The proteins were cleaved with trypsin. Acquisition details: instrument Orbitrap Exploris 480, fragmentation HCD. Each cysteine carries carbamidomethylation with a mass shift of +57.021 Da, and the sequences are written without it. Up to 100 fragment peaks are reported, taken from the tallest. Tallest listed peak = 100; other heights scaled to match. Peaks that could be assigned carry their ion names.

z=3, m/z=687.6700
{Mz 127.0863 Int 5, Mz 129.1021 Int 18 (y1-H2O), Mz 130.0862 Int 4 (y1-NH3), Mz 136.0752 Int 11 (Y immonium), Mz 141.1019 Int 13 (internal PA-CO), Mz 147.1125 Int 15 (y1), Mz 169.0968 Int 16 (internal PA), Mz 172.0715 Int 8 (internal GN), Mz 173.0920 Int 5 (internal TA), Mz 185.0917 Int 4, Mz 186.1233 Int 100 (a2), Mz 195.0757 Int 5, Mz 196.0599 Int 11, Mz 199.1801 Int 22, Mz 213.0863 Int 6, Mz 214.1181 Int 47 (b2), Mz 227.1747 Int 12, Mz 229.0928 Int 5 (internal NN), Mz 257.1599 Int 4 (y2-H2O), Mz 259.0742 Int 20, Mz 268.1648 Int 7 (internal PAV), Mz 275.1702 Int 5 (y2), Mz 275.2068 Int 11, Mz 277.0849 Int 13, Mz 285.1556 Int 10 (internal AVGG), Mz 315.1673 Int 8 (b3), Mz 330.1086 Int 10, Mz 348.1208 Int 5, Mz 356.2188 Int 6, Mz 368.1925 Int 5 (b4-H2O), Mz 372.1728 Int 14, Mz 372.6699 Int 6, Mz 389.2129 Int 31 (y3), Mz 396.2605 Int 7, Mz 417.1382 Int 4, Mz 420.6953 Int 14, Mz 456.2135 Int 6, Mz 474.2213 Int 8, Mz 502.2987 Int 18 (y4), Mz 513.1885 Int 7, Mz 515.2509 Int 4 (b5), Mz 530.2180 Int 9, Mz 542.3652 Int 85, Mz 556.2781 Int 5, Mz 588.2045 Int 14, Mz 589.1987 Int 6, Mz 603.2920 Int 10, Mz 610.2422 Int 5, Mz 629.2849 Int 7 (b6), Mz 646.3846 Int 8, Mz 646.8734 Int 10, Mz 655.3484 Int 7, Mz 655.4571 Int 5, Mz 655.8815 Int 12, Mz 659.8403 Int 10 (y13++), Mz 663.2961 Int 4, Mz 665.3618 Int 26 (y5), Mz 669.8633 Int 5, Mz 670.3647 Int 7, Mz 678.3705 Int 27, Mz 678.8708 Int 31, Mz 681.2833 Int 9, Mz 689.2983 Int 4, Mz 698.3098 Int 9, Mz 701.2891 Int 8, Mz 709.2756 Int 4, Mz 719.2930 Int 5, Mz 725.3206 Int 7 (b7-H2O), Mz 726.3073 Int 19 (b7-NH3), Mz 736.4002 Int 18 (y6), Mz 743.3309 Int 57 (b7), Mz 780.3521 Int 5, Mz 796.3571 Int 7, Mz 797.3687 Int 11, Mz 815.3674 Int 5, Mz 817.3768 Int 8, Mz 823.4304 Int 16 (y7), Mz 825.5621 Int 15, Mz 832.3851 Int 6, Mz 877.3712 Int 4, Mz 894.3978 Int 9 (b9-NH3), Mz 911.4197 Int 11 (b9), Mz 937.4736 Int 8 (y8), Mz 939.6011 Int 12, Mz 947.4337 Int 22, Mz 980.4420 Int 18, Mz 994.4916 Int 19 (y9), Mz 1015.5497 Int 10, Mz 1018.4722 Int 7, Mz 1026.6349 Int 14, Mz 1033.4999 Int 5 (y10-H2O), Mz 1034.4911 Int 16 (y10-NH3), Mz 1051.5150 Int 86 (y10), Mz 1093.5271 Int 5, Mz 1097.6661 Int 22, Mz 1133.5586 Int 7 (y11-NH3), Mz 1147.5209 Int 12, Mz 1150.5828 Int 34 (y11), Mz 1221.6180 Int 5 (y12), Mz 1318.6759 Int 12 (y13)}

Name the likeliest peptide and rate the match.
NVTAENNPAVGGNSAYINQK
Assignment confidence: 99%
Probably mixed in: EM(+15.99)ASNGLIPGIKK, 2+, precursor 687.38. Ions: 275.2068 (y2); 277.0849 (b2); 348.1208 (b3); 542.3652 (y5); 832.3851 (b8); 939.6011 (y9); 1026.6349 (y10); 1097.6661 (y11)